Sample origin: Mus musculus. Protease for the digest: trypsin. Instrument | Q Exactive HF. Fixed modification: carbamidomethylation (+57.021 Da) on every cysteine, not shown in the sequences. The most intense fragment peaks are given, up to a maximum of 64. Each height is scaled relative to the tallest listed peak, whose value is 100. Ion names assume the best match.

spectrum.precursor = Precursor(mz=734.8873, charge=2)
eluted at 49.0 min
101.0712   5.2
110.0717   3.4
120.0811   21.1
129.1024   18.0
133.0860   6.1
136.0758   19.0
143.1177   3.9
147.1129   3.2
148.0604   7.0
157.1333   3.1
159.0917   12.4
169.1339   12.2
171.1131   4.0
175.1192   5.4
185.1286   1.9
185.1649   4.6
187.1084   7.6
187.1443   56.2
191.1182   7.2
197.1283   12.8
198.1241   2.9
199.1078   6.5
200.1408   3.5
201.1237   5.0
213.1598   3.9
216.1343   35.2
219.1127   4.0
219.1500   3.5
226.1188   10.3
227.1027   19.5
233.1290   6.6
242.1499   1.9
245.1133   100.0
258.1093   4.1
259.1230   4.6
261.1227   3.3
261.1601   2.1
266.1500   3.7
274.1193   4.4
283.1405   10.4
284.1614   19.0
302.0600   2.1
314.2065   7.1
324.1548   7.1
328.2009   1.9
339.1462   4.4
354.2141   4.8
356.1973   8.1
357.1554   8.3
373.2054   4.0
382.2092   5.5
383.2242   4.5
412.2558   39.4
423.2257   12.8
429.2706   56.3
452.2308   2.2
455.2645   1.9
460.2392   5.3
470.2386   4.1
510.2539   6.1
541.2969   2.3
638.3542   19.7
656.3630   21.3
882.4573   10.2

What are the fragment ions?
148.0604 = y1 +E, 245.1133 = y2 +P, 373.2054 = y3 +K, 460.2392 = y4 +S, 656.3630 = y6 +PV, 882.4573 = y8 +PE, 314.2065 = b3 +TLV, 227.1027 = y2-H2O, 541.2969 = y5-H2O, 638.3542 = y6-H2O, 197.1283 = b2-H2O, 383.2242 = b4-H2O, 187.1443 = a2, 266.1500 = int PVS-H2O, 284.1614 = int PVS, 324.1548 = int PEP, 412.2558 = int PVSK, 423.2257 = int PEPV, 470.2386 = int VSWP, 510.2539 = int PEPVS, 159.0917 = imm. W

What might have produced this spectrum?
#1 TLVSWPEPVSKPE (almost certain, 99%)

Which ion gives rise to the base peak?
m/z 245.1133 represents y2, namely the last 2 residues (PE), charge 1+.

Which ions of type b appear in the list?
b3.

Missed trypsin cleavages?
None.

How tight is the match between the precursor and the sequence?
Theoretical m/z = 734.8877, thus error = -0.6 ppm.